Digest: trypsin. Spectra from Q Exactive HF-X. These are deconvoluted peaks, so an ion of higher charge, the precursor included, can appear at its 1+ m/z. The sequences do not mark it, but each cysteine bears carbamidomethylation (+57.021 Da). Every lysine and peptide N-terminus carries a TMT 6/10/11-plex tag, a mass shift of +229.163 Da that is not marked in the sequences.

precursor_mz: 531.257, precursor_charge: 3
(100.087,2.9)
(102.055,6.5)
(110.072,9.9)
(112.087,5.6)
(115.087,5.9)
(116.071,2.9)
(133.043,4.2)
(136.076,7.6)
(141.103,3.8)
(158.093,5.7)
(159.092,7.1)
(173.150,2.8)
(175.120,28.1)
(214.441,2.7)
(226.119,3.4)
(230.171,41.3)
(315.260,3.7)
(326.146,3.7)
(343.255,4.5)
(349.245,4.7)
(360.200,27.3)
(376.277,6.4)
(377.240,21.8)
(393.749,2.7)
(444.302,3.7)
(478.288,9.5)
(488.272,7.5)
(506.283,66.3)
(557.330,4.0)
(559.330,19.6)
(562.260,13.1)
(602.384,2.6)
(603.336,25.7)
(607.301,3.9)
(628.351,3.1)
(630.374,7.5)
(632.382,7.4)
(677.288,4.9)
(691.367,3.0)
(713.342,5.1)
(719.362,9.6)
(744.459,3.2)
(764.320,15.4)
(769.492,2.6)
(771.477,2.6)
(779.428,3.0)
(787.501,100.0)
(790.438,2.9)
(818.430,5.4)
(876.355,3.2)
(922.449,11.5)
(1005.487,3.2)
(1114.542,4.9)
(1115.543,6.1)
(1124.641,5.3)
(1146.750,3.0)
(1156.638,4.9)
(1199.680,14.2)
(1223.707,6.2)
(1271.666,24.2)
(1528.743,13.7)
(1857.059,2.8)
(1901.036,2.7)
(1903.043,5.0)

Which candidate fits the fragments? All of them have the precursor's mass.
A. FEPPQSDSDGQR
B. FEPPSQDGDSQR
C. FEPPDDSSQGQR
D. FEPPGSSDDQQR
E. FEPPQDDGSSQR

Option A, FEPPQSDSDGQR. Matching the b and y ions to the spectrum gives 8 for A, 6 for B, 5 for C, 4 for D and 5 for E.

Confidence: near certain, 99%
Peak annotations: {"102.055": "E immonium", "112.087": "R-NH3 immonium", "158.093": "y1-NH3", "175.120": "y1", "230.171": "whole tag", "349.245": "a1", "360.200": "y3", "377.240": "b1", "478.288": "a2", "488.272": "b2-H2O", "506.283": "b2", "562.260": "y5", "603.336": "b3", "677.288": "y6", "764.320": "y7"}